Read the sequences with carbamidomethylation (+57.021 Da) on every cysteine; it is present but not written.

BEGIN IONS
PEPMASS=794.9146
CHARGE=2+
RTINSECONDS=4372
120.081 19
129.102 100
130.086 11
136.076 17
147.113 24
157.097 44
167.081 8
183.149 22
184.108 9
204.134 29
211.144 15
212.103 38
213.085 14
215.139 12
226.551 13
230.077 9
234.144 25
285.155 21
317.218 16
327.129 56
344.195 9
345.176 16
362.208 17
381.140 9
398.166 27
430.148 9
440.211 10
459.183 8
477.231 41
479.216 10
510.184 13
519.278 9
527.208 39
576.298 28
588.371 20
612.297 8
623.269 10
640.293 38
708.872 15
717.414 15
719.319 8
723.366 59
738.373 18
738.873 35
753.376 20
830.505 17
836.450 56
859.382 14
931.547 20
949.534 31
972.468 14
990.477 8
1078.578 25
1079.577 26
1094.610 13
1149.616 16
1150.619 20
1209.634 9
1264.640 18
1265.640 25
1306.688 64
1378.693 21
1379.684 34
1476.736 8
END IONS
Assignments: 147.113 is y1+; 234.144 is y2+; 477.231 is y4+; 576.298 is y5+; 723.366 is y6+; 836.450 is y7+; 949.534 is y8+; 1078.578 is y9+; 1149.616 is y10+; 1264.640 is y11+; 1378.693 is y12+; 738.373 is y13++; 211.144 is b2+; 440.211 is b4+; 640.293 is b6+; 753.376 is b7+; 129.102 is y1-H2O+; 130.086 is y1-NH3+; 344.195 is y3-H2O+; 345.176 is y3-NH3+; 623.269 is b6-NH3+; 183.149 is a2+; 612.297 is a6+; 327.129 is int. PND; 398.166 is int. PNDA; 527.208 is int. PNDAE; 120.081 is F immonium; 1079.577 is y9+ isotope; 1150.619 is y10+ isotope; 1265.640 is y11+ isotope; 1379.684 is y12+ isotope
Possible sequences: {"IPNDAEIIFVDQSK": "very high, 99%"}
Chemical formula: C71H113N17O24; Theoretical neutral mass: 1587.8144 Da; Mass error: +0.1 ppm; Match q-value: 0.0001; Protein match: Uncharacterized protein (Ferpe_0931, H9UBZ9); Measured neutral mass: 1587.815 Da; Order not fixed by the main ion series: D11-Q12

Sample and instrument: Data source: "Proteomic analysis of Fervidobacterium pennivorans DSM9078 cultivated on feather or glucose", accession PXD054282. Taxon: Fervidobacterium pennivorans DSM 9078. Recorded for this sample: strain: DSM 9078; genome: CP003260. The peptides result from digestion with trypsin. Acquired on Orbitrap Exploris 480.